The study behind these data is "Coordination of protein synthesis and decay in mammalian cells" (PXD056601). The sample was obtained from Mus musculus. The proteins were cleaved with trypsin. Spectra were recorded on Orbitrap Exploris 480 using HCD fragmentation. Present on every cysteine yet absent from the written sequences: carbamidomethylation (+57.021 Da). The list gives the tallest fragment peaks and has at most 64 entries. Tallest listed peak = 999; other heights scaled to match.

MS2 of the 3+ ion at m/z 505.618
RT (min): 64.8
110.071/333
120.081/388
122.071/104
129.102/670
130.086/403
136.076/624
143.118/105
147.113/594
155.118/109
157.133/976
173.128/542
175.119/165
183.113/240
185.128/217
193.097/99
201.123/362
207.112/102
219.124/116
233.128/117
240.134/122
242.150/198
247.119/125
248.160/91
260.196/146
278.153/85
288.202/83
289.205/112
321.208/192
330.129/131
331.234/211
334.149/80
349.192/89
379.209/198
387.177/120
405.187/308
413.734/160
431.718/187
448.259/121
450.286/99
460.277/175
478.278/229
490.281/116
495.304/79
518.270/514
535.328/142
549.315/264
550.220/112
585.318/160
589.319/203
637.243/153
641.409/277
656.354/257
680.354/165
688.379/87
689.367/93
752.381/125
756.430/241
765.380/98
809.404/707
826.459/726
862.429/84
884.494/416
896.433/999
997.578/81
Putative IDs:
1. LQEKEKQIEELK: 0.90
Monoisotopic mass: 1513.8352 Da; Intensity explained: 18%; Bond coverage: 6 of 11; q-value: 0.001; From protein: Myocardin-related transcription factor B (Mrtfb, P59759); Taxon: Mus musculus; Order taken from the database: L1-Q2, E3-K6
Peaks accounted for:
110.071/333 <n/a>
120.081/388 <n/a>
122.071/104 <n/a>
129.102/670 <y1-H2O>
130.086/403 <y1-NH3>
136.076/624 <n/a>
143.118/105 <n/a>
147.113/594 <y1>
155.118/109 <n/a>
157.133/976 <n/a>
173.128/542 <n/a>
175.119/165 <n/a>
183.113/240 <n/a>
185.128/217 <n/a>
193.097/99 <n/a>
201.123/362 <n/a>
207.112/102 <n/a>
219.124/116 <n/a>
233.128/117 <n/a>
240.134/122 <n/a>
242.150/198 <b2>
247.119/125 <n/a>
248.160/91 <n/a>
260.196/146 <y2>
278.153/85 <n/a>
288.202/83 <n/a>
289.205/112 <n/a>
321.208/192 <n/a>
330.129/131 <n/a>
331.234/211 <n/a>
334.149/80 <n/a>
349.192/89 <n/a>
379.209/198 <n/a>
387.177/120 <n/a>
405.187/308 <n/a>
413.734/160 <n/a>
431.718/187 <n/a>
448.259/121 <n/a>
450.286/99 <n/a>
460.277/175 <n/a>
478.278/229 <n/a>
490.281/116 <b8-H2O++>
495.304/79 <n/a>
518.270/514 <n/a>
535.328/142 <n/a>
549.315/264 <n/a>
550.220/112 <n/a>
585.318/160 <n/a>
589.319/203 <n/a>
637.243/153 <n/a>
641.409/277 <n/a>
656.354/257 <n/a>
680.354/165 <n/a>
688.379/87 <n/a>
689.367/93 <n/a>
752.381/125 <n/a>
756.430/241 <b6>
765.380/98 <n/a>
809.404/707 <n/a>
826.459/726 <n/a>
862.429/84 <n/a>
884.494/416 <b7>
896.433/999 <n/a>
997.578/81 <b8>
Probably mixed in: AIGLAHVAMK [z=2] - b2 185.128, y2 278.153, y3 349.192, y4 448.259, y5 585.318, y6 656.354, y8 826.459